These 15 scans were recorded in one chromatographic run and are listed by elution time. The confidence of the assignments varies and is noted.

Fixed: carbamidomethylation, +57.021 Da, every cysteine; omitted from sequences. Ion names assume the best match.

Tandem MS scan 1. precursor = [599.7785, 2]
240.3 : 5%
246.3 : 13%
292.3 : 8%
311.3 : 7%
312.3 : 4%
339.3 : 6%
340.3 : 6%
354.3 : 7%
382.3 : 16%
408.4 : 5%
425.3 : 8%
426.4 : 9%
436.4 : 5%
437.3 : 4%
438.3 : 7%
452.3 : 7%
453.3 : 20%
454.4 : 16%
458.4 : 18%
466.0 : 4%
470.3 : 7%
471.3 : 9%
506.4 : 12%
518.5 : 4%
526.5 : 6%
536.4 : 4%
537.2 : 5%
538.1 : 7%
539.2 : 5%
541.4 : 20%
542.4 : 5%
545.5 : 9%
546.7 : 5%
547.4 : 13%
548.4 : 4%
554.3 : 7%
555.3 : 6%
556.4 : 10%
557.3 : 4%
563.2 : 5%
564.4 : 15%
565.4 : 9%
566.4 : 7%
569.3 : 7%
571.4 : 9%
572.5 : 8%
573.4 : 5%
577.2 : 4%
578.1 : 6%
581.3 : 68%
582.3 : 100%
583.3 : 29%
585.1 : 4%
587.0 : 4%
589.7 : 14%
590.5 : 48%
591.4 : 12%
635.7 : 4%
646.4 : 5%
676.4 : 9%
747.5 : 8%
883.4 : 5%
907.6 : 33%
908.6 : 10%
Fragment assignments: {"547.4": "y6", "646.4": "y7 +V", "747.5": "y8 +T", "907.6": "y9 +C", "292.3": "b2 +YQ", "452.3": "b3 +C", "590.5": "p-H2O++", "548.4": "y6 M+1", "908.6": "y9 M+1"}
Best candidate: YQCTVSNAAGK (near certain)
PTMs: only the fixed ones
Calculated monoisotopic mass: 1197.5448 Da
Mass error: -2.0 ppm
Bonds covered: 4 of 10
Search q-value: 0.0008

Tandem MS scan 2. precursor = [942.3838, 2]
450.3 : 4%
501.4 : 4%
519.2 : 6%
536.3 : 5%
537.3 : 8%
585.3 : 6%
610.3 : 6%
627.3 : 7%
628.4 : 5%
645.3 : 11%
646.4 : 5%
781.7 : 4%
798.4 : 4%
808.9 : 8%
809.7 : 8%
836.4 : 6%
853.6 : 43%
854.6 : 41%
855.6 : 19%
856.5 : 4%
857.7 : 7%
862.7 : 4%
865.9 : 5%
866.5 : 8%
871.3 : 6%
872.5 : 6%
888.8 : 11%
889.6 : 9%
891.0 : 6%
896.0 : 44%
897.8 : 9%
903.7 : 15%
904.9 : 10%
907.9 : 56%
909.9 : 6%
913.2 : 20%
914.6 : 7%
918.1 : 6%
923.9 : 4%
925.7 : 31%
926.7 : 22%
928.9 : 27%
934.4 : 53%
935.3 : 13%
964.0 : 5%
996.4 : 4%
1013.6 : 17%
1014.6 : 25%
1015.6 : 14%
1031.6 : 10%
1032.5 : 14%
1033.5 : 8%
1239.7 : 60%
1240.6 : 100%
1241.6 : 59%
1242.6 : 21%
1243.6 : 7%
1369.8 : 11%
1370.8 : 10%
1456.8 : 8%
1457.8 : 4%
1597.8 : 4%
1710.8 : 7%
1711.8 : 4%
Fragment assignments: {"585.3": "y4", "853.6": "y7 +PGN", "1013.6": "y8 +C", "1239.7": "y10 +PE", "645.3": "b6", "871.3": "b8 +PE", "1031.6": "b9 +C", "836.4": "y7-NH3", "996.4": "y8-NH3", "1597.8": "y13-H2O", "627.3": "b6-H2O", "1014.6": "b9-NH3", "646.4": "b6 M+1", "1015.6": "b9-NH3 M+1"}
Best candidate: GPNCSEPECPGNCHLR (very likely)
PTMs: only the fixed ones
Calculated monoisotopic mass: 1882.7509 Da
Mass error: +1.1 ppm
Bonds covered: 4 of 15
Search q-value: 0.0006

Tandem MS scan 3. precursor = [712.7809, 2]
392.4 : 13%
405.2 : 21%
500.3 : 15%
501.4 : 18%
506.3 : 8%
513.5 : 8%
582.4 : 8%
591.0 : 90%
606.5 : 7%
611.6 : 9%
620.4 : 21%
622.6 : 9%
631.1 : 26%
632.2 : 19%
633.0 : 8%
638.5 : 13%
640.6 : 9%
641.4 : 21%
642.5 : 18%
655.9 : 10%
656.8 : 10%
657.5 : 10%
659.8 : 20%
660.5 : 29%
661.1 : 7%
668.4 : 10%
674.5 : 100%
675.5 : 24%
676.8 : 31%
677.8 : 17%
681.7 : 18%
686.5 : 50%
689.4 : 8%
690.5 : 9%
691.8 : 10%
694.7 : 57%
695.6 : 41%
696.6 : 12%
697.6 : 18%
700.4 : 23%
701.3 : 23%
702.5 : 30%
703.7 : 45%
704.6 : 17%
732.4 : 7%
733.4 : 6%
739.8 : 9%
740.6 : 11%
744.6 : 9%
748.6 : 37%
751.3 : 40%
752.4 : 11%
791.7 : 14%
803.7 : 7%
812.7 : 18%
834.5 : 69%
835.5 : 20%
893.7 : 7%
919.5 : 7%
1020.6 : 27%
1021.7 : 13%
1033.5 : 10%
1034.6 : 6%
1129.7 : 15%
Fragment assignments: {"392.4": "y4", "506.3": "y5 +N", "674.5": "y7 +PA", "834.5": "y8 +C", "1020.6": "y9 +W", "591.0": "y10++ +C", "405.2": "b3 +DEC", "751.3": "b5 +WC", "919.5": "b7 +PA", "1033.5": "b8 +N", "657.5": "y7-NH3", "703.7": "p-H2O++", "675.5": "y7 M+1", "752.4": "b5 M+1", "835.5": "y8 M+1", "1021.7": "y9 M+1", "1034.6": "b8 M+1"}
Best candidate: DECWCPANSTGK (very likely)
PTMs: only the fixed ones
Calculated monoisotopic mass: 1423.5496 Da
Mass error: -1.7 ppm
Bonds covered: 6 of 11
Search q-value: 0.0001

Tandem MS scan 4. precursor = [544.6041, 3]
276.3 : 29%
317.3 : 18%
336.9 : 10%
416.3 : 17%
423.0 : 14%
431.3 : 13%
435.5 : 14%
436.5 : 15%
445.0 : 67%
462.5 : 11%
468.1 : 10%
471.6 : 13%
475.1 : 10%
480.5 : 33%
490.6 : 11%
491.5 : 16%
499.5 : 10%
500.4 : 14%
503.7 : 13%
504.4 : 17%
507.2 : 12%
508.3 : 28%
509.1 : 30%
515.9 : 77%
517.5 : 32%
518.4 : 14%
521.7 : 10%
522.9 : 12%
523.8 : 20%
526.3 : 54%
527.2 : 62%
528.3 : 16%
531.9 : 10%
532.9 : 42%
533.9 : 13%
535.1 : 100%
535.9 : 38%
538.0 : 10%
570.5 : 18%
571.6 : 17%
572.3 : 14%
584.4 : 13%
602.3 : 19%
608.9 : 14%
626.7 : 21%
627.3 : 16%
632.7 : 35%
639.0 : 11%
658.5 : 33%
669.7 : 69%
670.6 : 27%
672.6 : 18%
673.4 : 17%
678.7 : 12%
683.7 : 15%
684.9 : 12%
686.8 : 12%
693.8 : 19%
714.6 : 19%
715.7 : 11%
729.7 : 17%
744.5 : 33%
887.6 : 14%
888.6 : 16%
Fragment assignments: {"317.3": "y3 +AAR", "672.6": "y6 +QQV", "888.6": "y8 +SE", "445.0": "y8++", "480.5": "y9++ +A", "515.9": "y10++ +A", "602.3": "b6", "744.5": "b8 +AA", "608.9": "b12++", "658.5": "b13++ +V", "729.7": "b15++ +AA", "526.3": "y5-H2O", "584.4": "b6-H2O", "416.3": "y4 or b9++"}
Best candidate: GQDSTIAASEQQVAAR (very likely)
PTMs: none
Calculated monoisotopic mass: 1630.7911 Da
Mass error: -0.4 ppm
Bonds covered: 7 of 15
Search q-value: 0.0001

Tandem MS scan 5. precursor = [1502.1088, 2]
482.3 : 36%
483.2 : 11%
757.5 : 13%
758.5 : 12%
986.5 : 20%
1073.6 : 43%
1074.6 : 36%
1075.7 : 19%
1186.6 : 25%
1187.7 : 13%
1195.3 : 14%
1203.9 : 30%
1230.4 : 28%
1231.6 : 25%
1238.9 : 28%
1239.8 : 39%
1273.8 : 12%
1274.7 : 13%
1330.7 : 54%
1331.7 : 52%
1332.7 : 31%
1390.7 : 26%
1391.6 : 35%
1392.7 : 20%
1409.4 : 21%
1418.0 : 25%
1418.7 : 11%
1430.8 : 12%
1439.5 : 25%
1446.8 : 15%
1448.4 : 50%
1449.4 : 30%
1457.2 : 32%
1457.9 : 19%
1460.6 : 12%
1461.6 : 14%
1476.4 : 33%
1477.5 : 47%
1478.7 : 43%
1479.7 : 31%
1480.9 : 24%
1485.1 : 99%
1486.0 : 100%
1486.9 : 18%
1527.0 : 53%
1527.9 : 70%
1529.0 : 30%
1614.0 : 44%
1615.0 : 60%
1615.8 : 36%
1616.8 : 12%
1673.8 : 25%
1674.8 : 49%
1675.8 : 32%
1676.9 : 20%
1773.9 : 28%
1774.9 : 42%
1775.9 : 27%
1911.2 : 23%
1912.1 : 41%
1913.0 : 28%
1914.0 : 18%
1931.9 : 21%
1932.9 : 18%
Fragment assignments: {"482.3": "y4", "757.5": "y6 +CD", "986.5": "y8 +TQ", "1073.6": "y9 +S", "1186.6": "y10 +L", "1273.8": "y11 +S", "1330.7": "y12 +G", "1527.0": "y14 +PV", "1614.0": "y15 +S", "1773.9": "y16 +C", "1911.2": "y17 +H", "1238.9": "y22++", "1230.4": "b11", "1390.7": "b12 +C", "1477.5": "b13 +S", "1673.8": "b15 +PV", "1460.6": "b13-NH3", "483.2": "y4 M+1", "1074.6": "y9 M+1", "1187.7": "y10 M+1", "1231.6": "b11 M+1", "1331.7": "y12 M+1", "1478.7": "b13 M+1"}
Best candidate: LGNNEACSSCHCSPVGSLSTQCDSYGR (near certain)
PTMs: only the fixed ones
Calculated monoisotopic mass: 3002.2011 Da
Mass error: +0.6 ppm
Bonds covered: 12 of 26
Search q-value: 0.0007

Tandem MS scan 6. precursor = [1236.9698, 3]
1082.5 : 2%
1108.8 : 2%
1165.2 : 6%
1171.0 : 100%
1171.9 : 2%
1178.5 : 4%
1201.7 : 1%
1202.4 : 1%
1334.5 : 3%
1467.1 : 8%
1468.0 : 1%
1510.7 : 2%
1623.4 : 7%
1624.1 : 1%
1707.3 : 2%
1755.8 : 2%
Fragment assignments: {"1108.8": "y10", "1178.5": "y23++", "1334.5": "y26++ +PQS", "1467.1": "y29++ +PPA", "1082.5": "y32+++ +PQS", "1707.3": "y34++ +PA", "1171.0": "y35+++ +P"}
Best candidate: AQPPAPQSPPAPQSPPAGTLSGLSQTHPSQQHVGLSR (toss-up)

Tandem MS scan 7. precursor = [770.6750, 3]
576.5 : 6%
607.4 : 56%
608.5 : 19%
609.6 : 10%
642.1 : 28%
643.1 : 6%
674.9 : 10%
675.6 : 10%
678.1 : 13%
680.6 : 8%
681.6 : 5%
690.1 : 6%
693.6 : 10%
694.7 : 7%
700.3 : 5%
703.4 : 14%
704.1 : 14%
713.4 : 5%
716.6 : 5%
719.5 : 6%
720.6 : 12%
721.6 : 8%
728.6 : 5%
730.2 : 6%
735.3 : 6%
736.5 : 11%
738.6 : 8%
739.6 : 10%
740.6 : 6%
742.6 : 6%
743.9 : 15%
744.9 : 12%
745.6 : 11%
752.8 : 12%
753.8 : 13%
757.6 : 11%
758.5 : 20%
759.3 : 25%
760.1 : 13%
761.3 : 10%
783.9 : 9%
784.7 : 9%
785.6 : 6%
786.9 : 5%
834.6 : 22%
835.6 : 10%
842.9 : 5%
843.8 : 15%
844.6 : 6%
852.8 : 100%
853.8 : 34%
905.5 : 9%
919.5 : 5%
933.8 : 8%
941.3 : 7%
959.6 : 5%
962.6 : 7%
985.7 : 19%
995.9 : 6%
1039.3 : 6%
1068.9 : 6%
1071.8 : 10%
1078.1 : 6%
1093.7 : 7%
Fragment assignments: {"607.4": "y5", "720.6": "y6 +L", "834.6": "y7 +N", "933.8": "y8 +V", "1093.7": "y9 +C", "674.9": "y12++ +PGT", "905.5": "b9", "962.6": "b10 +G", "852.8": "b17++", "680.6": "b14-H2O++", "703.4": "y13++ or y6-NH3", "608.5": "y5 M+1", "721.6": "y6 M+1", "835.6": "y7 M+1"}
Best candidate: CAAGATNVCGPGTCVNLPDGYR (very likely)
PTMs: only the fixed ones
Calculated monoisotopic mass: 2308.9987 Da
Mass error: +1.9 ppm
Bonds covered: 7 of 21
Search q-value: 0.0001

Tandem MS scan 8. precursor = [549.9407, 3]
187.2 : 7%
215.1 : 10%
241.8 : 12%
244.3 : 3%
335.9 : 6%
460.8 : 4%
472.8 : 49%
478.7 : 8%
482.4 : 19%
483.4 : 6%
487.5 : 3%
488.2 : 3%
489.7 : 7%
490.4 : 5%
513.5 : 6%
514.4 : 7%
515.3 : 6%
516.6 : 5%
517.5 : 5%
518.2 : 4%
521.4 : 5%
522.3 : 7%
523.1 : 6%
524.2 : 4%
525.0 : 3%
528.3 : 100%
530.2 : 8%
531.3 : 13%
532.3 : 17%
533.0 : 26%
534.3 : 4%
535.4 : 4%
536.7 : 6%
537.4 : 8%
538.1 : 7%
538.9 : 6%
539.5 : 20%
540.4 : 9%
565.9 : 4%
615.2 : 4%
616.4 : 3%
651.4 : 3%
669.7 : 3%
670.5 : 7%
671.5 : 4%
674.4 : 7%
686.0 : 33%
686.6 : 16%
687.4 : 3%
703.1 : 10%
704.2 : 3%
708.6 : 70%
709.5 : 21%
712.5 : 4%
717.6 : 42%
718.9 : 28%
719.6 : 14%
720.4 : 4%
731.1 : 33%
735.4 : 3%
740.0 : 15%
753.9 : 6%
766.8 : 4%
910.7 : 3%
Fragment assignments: {"717.6": "y13++", "215.1": "b2 +TL", "703.1": "b13++"}
Best candidate: TLPSGCFNTPSIEKP (very likely)
PTMs: only the fixed ones
Calculated monoisotopic mass: 1646.7974 Da
Mass error: +1.7 ppm
Bonds covered: 2 of 14
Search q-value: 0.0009

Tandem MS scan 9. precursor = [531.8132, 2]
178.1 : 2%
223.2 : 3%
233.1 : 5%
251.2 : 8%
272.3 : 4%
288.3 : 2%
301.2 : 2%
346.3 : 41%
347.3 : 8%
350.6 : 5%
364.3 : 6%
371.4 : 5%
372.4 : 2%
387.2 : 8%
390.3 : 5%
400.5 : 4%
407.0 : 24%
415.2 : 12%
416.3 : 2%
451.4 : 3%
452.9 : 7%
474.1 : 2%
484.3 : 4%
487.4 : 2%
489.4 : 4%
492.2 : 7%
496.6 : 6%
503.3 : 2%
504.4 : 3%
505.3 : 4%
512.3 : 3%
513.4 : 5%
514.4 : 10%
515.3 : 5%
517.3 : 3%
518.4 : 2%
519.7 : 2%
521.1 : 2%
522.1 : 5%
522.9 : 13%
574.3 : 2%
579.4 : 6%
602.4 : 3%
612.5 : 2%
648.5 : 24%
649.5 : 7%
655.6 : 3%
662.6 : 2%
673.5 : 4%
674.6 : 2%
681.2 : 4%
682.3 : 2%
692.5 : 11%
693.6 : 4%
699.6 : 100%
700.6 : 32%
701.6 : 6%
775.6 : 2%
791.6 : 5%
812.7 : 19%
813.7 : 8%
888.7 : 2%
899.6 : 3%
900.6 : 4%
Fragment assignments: {"288.3": "y2 +LR", "416.3": "y3 +Q", "513.4": "y4 +P", "699.6": "y5 +W", "812.7": "y6 +L", "407.0": "y6++", "251.2": "b2 +LH", "364.3": "b3 +L", "775.6": "b6 +WPQ", "233.1": "b2-H2O", "346.3": "b3-H2O", "223.2": "a2", "522.9": "p-H2O++", "700.6": "y5 M+1", "813.7": "y6 M+1"}
Best candidate: LHLWPQLR (near certain)
PTMs: none
Calculated monoisotopic mass: 1061.6134 Da
Mass error: -1.5 ppm
Bonds covered: 5 of 7
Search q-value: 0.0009

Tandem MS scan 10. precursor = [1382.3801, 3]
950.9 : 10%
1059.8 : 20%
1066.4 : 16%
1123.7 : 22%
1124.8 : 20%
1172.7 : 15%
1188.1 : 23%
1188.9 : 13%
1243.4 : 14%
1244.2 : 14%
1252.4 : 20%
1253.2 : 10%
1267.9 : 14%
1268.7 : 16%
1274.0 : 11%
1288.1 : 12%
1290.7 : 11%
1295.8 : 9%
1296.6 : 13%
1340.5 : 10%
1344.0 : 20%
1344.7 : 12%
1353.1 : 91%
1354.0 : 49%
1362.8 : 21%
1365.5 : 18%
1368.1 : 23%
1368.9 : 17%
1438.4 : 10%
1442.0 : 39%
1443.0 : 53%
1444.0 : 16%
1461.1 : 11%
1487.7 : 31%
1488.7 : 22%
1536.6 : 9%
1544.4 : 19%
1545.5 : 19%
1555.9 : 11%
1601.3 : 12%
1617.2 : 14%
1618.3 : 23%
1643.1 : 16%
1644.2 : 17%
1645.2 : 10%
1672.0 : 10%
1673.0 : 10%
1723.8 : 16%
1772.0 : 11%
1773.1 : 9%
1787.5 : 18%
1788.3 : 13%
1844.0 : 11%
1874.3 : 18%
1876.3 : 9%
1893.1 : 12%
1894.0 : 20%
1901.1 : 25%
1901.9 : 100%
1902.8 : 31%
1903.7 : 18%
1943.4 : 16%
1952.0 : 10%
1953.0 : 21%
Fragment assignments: {"1059.8": "y10", "1172.7": "y11 +I", "1274.0": "y12 +T", "1442.0": "y14 +PA", "1555.9": "y15 +N", "1643.1": "y16 +S", "1772.0": "y17 +E", "950.9": "y18++ +K", "1290.7": "b12", "1461.1": "b14 +GI", "1617.2": "b16 +GV", "1874.3": "b19 +SAV", "1066.4": "b21++ +KE", "1123.7": "b22++ +D", "1188.1": "b23++ +K", "1252.4": "b24++ +E", "1353.1": "b26++ +SN", "1487.7": "b29++ +PAT", "1672.0": "b33++", "1901.1": "b37++", "1443.0": "b14-H2O", "1444.0": "b14-H2O M+1", "1644.2": "y16 M+1", "1773.1": "y17 M+1"}
Best candidate: TTLTGLRPGTEYGIGVSAVKEDKESNPATINAATELDTPK (very likely)
PTMs: none
Calculated monoisotopic mass: 4144.1176 Da
Mass error: +0.2 ppm
Bonds covered: 15 of 39
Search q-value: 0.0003

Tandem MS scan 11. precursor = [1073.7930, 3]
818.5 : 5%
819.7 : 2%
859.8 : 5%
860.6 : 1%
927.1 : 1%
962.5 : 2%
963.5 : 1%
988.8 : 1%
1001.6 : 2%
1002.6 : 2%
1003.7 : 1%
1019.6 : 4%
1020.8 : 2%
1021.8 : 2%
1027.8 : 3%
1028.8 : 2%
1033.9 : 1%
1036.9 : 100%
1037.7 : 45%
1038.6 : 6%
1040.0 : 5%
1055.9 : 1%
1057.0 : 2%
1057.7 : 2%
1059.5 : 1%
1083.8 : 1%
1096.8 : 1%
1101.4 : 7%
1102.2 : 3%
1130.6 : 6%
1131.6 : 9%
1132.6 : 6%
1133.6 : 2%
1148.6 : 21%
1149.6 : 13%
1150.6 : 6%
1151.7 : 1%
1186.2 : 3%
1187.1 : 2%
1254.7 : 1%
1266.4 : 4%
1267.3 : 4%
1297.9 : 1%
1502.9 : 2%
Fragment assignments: {"818.5": "y6", "962.5": "y8 +GS", "1036.9": "y18++", "1101.4": "y19++ +E", "1186.2": "y21++ +GL", "1266.4": "y22++ +C", "1019.6": "b9", "1148.6": "b10 +E", "1130.6": "b10-H2O", "1131.6": "b10-NH3", "819.7": "y6 M+1", "963.5": "y8 M+1", "1132.6": "b10-NH3 M+1", "1149.6": "b10 M+1"}
Best candidate: LNTCSICGLEPPCPEGSQEQGSPEACWR (very likely)
PTMs: only the fixed ones
Calculated monoisotopic mass: 3218.3526 Da
Mass error: +1.4 ppm
Bonds covered: 6 of 27
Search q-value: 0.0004

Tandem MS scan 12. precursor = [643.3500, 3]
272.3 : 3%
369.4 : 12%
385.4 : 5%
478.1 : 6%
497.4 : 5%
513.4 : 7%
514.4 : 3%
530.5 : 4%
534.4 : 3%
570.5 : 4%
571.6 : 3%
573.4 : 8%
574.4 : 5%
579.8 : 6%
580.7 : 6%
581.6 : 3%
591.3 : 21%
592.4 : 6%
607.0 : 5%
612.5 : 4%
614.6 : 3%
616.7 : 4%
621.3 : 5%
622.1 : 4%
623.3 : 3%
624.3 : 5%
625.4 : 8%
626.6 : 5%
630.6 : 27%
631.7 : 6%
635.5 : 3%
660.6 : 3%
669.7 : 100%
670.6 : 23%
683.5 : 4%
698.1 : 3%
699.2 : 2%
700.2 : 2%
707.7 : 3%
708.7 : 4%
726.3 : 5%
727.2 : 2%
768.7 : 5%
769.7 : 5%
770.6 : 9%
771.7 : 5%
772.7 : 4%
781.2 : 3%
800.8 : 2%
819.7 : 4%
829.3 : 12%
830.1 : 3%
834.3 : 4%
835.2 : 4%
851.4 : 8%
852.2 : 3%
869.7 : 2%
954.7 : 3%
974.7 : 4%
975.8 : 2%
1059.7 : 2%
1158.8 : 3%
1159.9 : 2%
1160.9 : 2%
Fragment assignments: {"272.3": "y2 +PR", "385.4": "y3 +L", "513.4": "y4 +Q", "612.5": "y5 +V", "768.7": "y7 +VG", "954.7": "y8 +W", "570.5": "y10++ +GQ", "851.4": "y15++", "591.3": "b5", "974.7": "b9", "630.6": "b11++ +WV", "829.3": "b15++", "573.4": "b5-H2O", "669.7": "y12++ or y6", "514.4": "y4 M+1", "592.4": "b5 M+1", "975.8": "b9 M+1"}
Best candidate: LNYSLPTGQWVGVQLPR (near certain)
PTMs: none
Calculated monoisotopic mass: 1927.0316 Da
Mass error: -1.8 ppm
Bonds covered: 10 of 16
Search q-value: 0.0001

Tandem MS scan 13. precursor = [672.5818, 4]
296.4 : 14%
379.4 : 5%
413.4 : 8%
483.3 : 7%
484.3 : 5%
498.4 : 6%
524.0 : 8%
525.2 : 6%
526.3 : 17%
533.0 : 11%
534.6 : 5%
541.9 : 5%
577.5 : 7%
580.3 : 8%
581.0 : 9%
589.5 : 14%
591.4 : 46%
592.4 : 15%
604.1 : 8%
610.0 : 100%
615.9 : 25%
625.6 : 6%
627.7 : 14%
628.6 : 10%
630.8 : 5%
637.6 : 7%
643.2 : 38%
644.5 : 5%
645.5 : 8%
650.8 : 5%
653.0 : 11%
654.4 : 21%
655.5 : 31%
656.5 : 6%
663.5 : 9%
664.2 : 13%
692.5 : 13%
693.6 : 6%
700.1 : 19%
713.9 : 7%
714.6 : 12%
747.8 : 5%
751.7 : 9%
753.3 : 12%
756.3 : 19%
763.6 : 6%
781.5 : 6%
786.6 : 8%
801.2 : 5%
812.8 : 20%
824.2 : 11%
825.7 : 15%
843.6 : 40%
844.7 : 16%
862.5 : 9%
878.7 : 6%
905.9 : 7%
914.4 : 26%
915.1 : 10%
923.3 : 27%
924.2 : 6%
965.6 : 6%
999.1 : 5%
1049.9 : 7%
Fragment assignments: {"379.4": "y3 +GFR", "591.4": "y5 +PD", "692.5": "y6 +T", "763.6": "y7 +A", "878.7": "y8 +D", "965.6": "y9 +S", "533.0": "y10++ +V", "589.5": "y11++ +L", "923.3": "y17++", "413.4": "b4", "714.6": "b7 +TEA", "843.6": "b8 +E", "756.3": "b14++", "812.8": "b15++ +L", "751.7": "y14-H2O++", "296.4": "y5++ or b3-H2O", "592.4": "y5 M+1", "693.6": "y6 M+1", "844.7": "b8 M+1"}
Best candidate: AEIVTEAEPEVDNLLVSDATPDGFR (near certain)
PTMs: none
Calculated monoisotopic mass: 2686.2974 Da
Mass error: +0.3 ppm
Bonds covered: 11 of 24
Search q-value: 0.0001

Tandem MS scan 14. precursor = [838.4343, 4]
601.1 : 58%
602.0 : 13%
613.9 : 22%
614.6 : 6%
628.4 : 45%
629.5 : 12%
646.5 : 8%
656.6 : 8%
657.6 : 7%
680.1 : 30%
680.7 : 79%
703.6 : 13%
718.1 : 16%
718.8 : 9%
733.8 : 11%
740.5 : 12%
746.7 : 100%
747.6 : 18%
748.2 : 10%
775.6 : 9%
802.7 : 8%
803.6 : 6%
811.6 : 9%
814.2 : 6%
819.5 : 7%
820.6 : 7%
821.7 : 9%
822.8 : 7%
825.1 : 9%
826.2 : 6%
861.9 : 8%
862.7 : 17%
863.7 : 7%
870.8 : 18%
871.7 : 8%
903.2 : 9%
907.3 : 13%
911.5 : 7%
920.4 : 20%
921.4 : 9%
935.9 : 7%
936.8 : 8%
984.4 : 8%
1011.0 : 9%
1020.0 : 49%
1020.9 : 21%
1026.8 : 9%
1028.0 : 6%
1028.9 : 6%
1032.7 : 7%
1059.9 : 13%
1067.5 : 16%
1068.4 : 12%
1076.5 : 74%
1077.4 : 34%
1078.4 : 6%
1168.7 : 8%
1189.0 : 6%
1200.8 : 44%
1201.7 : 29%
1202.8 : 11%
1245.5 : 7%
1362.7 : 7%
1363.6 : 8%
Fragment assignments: {"628.4": "y5", "775.6": "y6 +M[Oxidation]", "862.7": "y7 +S", "1200.8": "y10 +PQI", "601.1": "y10++", "814.2": "b16++", "870.8": "b17++ +L", "920.4": "b18++ +V", "1020.0": "b20++ +QA", "1076.5": "b21++ +L", "1189.0": "b23++ +PQ", "1245.5": "b24++ +I", "629.5": "y5 M+1", "863.7": "y7 M+1"}
Best candidate: CTATNAAGTTQSHVLLLVQALPQISM[Oxidation]PQEVR (very likely)
PTMs: oxidation on M26
Calculated monoisotopic mass: 3349.7122 Da
Mass error: -1.2 ppm
Bonds covered: 9 of 30
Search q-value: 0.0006

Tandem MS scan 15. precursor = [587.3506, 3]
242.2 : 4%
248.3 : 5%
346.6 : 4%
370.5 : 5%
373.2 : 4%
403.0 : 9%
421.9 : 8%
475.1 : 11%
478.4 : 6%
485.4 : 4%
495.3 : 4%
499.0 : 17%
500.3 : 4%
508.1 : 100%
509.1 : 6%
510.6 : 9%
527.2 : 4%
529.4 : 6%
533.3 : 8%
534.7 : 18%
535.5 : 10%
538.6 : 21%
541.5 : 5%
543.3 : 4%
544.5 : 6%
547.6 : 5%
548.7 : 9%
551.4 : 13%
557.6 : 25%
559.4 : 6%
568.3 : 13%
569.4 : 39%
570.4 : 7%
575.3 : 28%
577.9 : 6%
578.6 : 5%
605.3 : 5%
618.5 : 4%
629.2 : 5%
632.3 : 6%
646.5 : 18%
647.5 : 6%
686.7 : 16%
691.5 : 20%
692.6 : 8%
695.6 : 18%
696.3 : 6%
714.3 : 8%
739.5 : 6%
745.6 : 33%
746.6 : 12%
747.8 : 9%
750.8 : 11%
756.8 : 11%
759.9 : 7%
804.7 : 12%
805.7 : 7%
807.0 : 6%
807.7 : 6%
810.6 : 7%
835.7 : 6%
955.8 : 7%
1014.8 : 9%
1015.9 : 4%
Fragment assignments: {"248.3": "y2 +TK", "691.5": "y6", "804.7": "y7 +L", "403.0": "y7++", "1014.8": "y9 +PI", "508.1": "y9++", "557.6": "y10++ +V", "695.6": "y12++ +YL", "242.2": "b3 +GAL", "370.5": "b4 +Q", "533.3": "b5 +Y", "646.5": "b6 +L", "745.6": "b7 +V", "421.9": "b8++ +P", "955.8": "b9 +I", "478.4": "b9++", "756.8": "b14++", "499.0": "y9-H2O++", "548.7": "y10-H2O++", "686.7": "y12-H2O++", "750.8": "y13-H2O++", "618.5": "a6", "647.5": "b6 M+1", "692.6": "y6 M+1", "746.6": "b7 M+1", "805.7": "y7 M+1", "1015.9": "y9 M+1"}
Best candidate: GALQYLVPILTQTLTK selected as M+1 (very likely)
PTMs: none
Calculated monoisotopic mass: 1758.0291 Da
Bonds covered: 9 of 15

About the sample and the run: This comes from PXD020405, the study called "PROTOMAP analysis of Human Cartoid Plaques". Species: Homo sapiens. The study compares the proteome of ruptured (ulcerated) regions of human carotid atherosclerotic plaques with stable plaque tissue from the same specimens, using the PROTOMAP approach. The sample was digested using trypsin. The experiment used CID for fragmentation. Fragment m/z values are accurate only to about 0.5.